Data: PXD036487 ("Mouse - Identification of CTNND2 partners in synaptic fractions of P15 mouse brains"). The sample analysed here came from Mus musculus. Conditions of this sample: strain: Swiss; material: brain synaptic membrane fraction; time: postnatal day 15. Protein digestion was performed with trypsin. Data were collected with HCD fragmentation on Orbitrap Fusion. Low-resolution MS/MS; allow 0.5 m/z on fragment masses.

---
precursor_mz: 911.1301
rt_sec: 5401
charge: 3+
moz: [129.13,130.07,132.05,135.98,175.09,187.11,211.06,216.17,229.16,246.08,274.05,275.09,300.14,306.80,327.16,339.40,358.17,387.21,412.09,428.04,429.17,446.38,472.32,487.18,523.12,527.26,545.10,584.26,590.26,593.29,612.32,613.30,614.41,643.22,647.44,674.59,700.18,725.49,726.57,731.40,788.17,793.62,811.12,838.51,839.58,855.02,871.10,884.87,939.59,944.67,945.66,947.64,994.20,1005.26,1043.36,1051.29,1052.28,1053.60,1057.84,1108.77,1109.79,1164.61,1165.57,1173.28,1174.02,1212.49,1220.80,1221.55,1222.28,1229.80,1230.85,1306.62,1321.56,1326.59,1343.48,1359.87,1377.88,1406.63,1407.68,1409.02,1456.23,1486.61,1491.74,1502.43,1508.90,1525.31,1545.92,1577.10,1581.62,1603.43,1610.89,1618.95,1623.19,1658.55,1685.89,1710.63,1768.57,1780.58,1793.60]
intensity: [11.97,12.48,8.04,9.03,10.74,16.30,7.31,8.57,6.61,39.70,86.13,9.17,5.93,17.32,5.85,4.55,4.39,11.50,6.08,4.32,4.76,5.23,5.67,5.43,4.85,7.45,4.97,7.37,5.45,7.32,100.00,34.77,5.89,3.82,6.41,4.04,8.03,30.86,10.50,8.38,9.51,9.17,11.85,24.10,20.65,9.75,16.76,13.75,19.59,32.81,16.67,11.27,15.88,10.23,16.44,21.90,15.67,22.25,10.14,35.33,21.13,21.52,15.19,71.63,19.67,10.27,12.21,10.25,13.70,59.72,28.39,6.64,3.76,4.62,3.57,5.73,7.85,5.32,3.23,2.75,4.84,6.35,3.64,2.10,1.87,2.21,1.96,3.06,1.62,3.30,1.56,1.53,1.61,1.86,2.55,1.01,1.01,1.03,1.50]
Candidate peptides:
1. SWIEDNVFRTDNNSNTLLPLQVR [99%]
Modifications: none
Precursor error: -1.5 ppm
Explained intensity: 54%
Cleavages seen: 12 of 22
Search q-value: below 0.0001
Species: Mus musculus
Residues the ladder does not order: S1-I3, R9-S14, P19-V22
Labelled peaks: 175.09 = y1, 246.08 = a2, 274.05 = b2 or y2, 306.80 = y5++, 387.21 = b3, 527.26 = y9++, 612.32 = y5, 613.30 = y5 iso1, 725.49 = y6, 726.57 = y6 iso1, 838.51 = y7, 871.10 = y15++, 939.59 = y8, 944.67 = y16++, 947.64 = b16++, 994.20 = y17++, 1051.29 = y18++, 1053.60 = y9, 1108.77 = y19++, 1173.28 = y20++, 1220.80 = b21-H2O++ or y21-H2O++, 1229.80 = y21++ or b21++